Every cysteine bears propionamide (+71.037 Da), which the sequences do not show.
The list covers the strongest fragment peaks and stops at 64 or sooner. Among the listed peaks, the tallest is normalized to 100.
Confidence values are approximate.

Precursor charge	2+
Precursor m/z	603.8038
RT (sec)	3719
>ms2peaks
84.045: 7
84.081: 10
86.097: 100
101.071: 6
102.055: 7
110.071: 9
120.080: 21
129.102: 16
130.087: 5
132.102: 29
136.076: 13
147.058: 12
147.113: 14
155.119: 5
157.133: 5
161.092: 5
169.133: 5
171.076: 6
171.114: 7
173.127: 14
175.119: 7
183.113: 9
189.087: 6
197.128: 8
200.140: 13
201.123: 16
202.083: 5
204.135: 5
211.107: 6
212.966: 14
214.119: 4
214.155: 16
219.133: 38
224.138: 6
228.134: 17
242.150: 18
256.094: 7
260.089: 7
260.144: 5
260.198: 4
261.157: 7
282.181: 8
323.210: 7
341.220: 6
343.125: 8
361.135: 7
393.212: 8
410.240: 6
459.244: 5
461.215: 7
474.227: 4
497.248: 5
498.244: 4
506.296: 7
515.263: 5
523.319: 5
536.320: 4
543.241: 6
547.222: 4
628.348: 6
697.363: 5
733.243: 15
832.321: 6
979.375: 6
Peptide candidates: {"QIVCISGDTSL": "secure, 99%"}
Modifications: only the fixed ones | Mass error: -2.6 ppm | Bond coverage: 6 of 10 | Order not fixed by the main ion series: Q1-I2, S6-T9
Annotated peaks:
mz,ion
132.102,y1+
219.133,y2+
242.150,b2+
341.220,b3+
515.263,b4+
628.348,b5+
201.123,y2-H2O+
474.227,y5-H2O+
224.138,b2-H2O+
323.210,b3-H2O+
497.248,b4-H2O+
498.244,b4-NH3+
697.363,b6-H2O+
101.071,a1+
214.155,a2+
161.092,internal TS-CO
171.076,internal TS-H2O
189.087,internal TS
260.089,internal SGD
361.135,internal SGDT
84.045,immonium Q-NH3
86.097,immonium L/I

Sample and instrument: The sample was sourced from Bos taurus. Experimental condition: strain: German Holstein; material: kidney cortex and medulla; medium: total mixed ration, 15% crude protein. Proteins were digested with trypsin. Spectra from Q Exactive HF.